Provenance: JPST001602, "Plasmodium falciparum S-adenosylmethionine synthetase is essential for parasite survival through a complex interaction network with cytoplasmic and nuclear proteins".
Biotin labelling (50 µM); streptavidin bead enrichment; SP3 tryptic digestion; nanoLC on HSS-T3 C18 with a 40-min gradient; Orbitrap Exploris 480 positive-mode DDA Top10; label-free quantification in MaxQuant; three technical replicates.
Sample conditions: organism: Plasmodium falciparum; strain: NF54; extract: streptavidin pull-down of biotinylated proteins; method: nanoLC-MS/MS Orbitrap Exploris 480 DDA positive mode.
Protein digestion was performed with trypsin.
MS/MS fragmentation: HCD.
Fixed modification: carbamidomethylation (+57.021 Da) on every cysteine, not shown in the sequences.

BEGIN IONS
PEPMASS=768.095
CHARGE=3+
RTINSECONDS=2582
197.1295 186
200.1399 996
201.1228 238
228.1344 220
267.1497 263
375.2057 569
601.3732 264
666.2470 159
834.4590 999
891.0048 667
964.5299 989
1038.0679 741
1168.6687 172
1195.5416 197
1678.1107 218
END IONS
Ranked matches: {"NLFFIGATNRPELLDEALLR": "probable, 90%"}
Modified residues: none
Chemical formula: C105H168N28O30
Intensity explained: 82%
Cleavages seen: 6 of 19
Observed mass: 2301.263 Da
Assignments: 200.1399 is a2; 228.1344 is b2; 375.2057 is b3; 601.3732 is y5; 834.4590 is y15++; 891.0048 is y16++; 964.5299 is y17++; 1038.0679 is y18++; 1168.6687 is y10